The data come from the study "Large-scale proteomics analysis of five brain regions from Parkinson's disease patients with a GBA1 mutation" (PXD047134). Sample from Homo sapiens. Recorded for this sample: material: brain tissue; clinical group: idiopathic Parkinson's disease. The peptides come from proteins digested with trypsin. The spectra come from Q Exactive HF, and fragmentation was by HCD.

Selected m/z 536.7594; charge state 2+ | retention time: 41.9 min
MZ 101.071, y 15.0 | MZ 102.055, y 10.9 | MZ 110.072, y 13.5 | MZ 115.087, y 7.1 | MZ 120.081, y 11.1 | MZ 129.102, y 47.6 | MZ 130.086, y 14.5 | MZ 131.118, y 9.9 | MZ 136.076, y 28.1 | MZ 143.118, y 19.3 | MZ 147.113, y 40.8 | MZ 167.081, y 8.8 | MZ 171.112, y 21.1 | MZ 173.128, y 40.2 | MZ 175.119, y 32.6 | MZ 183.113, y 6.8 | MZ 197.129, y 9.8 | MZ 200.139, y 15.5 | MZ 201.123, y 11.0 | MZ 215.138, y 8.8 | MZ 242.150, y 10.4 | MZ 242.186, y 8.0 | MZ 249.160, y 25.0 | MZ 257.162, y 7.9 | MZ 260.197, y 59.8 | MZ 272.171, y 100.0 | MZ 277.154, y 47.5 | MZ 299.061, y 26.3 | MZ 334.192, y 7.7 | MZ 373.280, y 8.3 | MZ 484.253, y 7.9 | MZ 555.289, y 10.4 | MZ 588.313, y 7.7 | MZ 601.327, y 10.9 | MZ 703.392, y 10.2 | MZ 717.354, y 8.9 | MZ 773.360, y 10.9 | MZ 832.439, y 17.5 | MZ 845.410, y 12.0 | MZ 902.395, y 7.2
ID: VAESMAPDPR (confidence 0.99)
Chemical formula: C44H73N13O16S; Share of listed intensity explained: 28%; Bonds covered: 6 of 9; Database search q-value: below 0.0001; Species: Homo sapiens; Residues the ladder does not order: V1-A2, S4-M5, P7-D8
Peaks accounted for: 272.171 [y2], 175.119 [y1], 171.112 [b2], 143.118 [a2], 102.055 [imm E], 773.360 [y7], 555.289 [y5], 484.253 [y4], 902.395 [y8]